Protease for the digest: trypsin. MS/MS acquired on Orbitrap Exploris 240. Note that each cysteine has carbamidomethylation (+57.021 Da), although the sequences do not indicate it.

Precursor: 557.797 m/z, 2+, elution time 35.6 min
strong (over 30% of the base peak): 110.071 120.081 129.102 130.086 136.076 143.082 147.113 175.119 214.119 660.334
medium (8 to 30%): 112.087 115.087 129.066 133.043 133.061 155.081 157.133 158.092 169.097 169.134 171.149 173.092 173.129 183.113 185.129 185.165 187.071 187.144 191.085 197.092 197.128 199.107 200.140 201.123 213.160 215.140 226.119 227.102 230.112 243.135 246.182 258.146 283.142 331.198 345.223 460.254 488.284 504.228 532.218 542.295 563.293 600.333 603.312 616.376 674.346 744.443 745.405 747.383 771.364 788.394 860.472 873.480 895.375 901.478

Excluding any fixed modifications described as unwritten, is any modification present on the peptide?
No reportable modification.

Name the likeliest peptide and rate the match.
VNLQGDVVDR
Probability: 0.99
Alternative assignments: none close

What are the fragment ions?
m/z 175.119: y1
m/z 488.284: y4
m/z 603.312: y5
m/z 660.334: y6
m/z 788.394: y7
m/z 901.478: y8
m/z 214.119: b2
m/z 158.092: y1-NH3
m/z 771.364: y7-NH3
m/z 197.092: b2-NH3
m/z 112.087: imm(R-NH3)

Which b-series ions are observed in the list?
b2.

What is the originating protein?
Alpha-adducin (ADD1, G1TVT1), residues 200 to 209.

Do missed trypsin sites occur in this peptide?
The peptide contains none.